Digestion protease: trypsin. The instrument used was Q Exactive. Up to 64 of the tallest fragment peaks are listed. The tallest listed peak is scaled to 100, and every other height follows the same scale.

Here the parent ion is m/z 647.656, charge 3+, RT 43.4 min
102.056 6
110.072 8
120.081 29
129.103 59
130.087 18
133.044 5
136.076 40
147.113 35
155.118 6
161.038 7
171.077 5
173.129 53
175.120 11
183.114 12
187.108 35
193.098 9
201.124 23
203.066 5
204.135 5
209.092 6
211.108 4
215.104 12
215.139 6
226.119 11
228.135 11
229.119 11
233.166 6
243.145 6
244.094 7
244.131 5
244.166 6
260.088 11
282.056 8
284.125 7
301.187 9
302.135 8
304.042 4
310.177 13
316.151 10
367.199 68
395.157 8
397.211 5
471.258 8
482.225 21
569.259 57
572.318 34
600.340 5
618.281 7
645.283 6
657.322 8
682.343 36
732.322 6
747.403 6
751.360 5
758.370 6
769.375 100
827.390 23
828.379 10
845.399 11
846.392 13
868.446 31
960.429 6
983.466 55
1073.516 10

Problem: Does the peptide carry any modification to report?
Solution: No reportable modification.

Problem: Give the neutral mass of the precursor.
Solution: Neutral mass = 3 × (m/z − 1.00728) = 1939.946 Da.

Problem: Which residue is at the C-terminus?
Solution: K (lysine).

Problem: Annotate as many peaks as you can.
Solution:
147.11: y1
310.18: y2
367.20: y3
482.23: y4
569.26: y5
682.34: y6
769.38: y7
868.45: y8
983.47: y9
228.14: b2
471.26: b4
657.32: b6
758.37: b7
845.40: b8
1073.52: b10
129.10: y1-H2O
130.09: y1-NH3
751.36: y7-H2O
211.11: b2-NH3
827.39: b8-H2O
828.38: b8-NH3
173.13: SI-CO internal
183.11: SI-H2O internal
187.11: VS internal
201.12: SI internal
203.07: SD internal
215.10: DV internal
229.12: ID internal
243.15: NK internal
244.13: KD internal
260.09: SDG internal
284.13: DVS-H2O internal
302.14: DVS internal
316.15: SID internal
136.08: immonium Y

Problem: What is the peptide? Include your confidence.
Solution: INKDDATSIDVSLSDGYK
P(correct): 0.99

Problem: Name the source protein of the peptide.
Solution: Lipoprotein (HMPREF9195_01444, A0AA87NQL0, Treponema medium), residues 687 to 704.